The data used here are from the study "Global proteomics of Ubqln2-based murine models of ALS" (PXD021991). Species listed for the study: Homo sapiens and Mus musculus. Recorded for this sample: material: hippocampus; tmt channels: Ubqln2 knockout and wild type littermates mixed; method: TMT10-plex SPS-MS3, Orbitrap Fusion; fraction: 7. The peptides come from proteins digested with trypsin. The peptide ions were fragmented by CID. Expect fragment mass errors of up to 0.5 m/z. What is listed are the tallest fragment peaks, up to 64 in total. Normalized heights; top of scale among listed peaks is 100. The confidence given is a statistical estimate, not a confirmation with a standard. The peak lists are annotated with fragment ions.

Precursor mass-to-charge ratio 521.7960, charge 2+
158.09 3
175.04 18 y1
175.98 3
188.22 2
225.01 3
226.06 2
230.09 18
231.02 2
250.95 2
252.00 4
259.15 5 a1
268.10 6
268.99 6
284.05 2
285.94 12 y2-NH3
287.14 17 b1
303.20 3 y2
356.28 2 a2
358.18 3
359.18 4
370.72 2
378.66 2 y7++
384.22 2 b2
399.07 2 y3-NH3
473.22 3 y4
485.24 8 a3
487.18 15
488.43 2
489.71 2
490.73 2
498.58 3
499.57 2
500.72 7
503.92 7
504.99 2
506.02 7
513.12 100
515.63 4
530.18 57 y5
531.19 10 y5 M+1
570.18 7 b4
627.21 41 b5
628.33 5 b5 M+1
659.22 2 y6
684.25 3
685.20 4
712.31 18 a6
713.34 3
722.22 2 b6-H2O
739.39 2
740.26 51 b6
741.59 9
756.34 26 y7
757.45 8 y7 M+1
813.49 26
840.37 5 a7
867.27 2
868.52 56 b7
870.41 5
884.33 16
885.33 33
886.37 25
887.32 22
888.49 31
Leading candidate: (+229.16)-GPEGGIQR [almost certain, 99%]
Precursor error: +0.4 ppm
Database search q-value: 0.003
Observed mass: 1041.577 Da
Residues the ladder does not order: none